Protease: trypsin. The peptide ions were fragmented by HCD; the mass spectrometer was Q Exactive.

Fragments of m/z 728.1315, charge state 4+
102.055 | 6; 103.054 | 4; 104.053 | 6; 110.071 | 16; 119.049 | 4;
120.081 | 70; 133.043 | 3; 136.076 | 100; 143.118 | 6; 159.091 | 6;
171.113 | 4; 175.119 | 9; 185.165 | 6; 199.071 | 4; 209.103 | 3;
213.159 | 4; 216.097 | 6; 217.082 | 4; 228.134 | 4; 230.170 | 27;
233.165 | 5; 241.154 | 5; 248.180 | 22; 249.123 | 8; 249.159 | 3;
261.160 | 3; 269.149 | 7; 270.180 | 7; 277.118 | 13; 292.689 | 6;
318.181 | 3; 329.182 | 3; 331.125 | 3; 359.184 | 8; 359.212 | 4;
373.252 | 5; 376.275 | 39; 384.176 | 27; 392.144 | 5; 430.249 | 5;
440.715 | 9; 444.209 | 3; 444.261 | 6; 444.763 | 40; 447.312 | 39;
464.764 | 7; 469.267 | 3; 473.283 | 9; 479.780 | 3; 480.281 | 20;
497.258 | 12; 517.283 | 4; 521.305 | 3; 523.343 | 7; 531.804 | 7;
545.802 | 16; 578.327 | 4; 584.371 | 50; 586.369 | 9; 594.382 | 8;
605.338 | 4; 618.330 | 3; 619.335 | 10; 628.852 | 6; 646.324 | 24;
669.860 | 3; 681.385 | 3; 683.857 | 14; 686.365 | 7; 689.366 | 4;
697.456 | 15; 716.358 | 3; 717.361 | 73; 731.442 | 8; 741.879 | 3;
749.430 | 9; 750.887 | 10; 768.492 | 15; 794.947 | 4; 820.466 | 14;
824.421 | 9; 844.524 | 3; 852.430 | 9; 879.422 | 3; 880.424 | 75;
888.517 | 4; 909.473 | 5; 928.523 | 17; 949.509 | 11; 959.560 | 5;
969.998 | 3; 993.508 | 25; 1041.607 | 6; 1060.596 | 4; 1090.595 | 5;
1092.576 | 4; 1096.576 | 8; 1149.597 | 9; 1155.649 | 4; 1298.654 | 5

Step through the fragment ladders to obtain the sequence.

A neutral mass of 2908.497 Da follows from the precursor at m/z 728.1315 with charge 4+.

Here is the y series, read from the C-terminus and starting from water plus a proton (19.018):
y1 376.275: +357.257 = K(+229.16)
y2 447.312: +71.037 = A
y3 584.371: +137.059 = H
y4 697.456: +113.085 = L/I
y5 768.492: +71.036 = A
y6 928.523: +160.031 = C(+57.02)
y7 1041.607: +113.084 = L/I
y8 1155.649: +114.042 = N
The gap from the last y ion to the whole peptide (MH+) is 1753.86, which corresponds to residues left unassigned

Reading the b ions from the N-terminus, with a proton (1.007) as the start:
b1 359.212: +358.205 = E with the terminal +229.16
b2 430.249: +71.037 = A
b3 517.283: +87.034 = S
b4 646.324: +129.041 = E
b5 717.361: +71.037 = A
b6 880.424: +163.063 = Y
b7 993.508: +113.084 = L/I
b8 1092.576: +99.068 = V
b9 1149.597: +57.021 = G

Joining the ladders at b 1149.597 and y 1155.649: 605.27 = residues left unassigned

Result: [+229.1629]-EASEAYLVG[605.27 Da]NLC[+57.0215]ALHAK[+229.1629], incomplete where a mass is shown. Mass does not tell L from I, so L stands for either.

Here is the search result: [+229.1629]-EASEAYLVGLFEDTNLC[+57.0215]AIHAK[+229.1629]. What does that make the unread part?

Gap 605.27 -> LFEDT (605.270)
Whole peptide: calculated 2908.505 Da, measured 2908.497.

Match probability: 99%
Peak labels: Y immonium (136.076), b6 (880.424), b5 (717.361), F immonium (120.081), y3 (584.371), y2 (447.312), y1 (376.275), whole tag (230.170), b7 (993.508), b4 (646.324), y6 (928.523), H immonium (110.071), y5 (768.492), y4 (697.456), internal FE (277.118), y11²⁺ (750.887), y12²⁺ (824.421), a6 (852.430), b9 (1149.597), internal FE-CO (249.123), internal LVG (270.180), y10²⁺ (686.365), y6²⁺ (464.764), internal TN (216.097), y7 (1041.607), y3²⁺ (292.689), internal LV-CO (185.165), internal GL-CO (143.118), E immonium (102.055), y9²⁺ (628.852), internal FED (392.144), internal LF-CO (233.165), b2 (430.249), y14²⁺ (909.473), a5 (689.366), b3 (517.283), internal GL (171.113), y8²⁺ (578.327), internal LV (213.159), y8 (1155.649), internal NL (228.134), b1 (359.212), b8 (1092.576), internal SE-H2O (199.071), internal SE (217.082), y11-H2O²⁺ (741.879), internal DTN (331.125), internal DTNL (444.209), internal GLF (318.181), y7²⁺ (521.305), internal TNL (329.182), internal LF (261.160), internal HA (209.103), C(cam) immonium (133.043), a4 (618.330)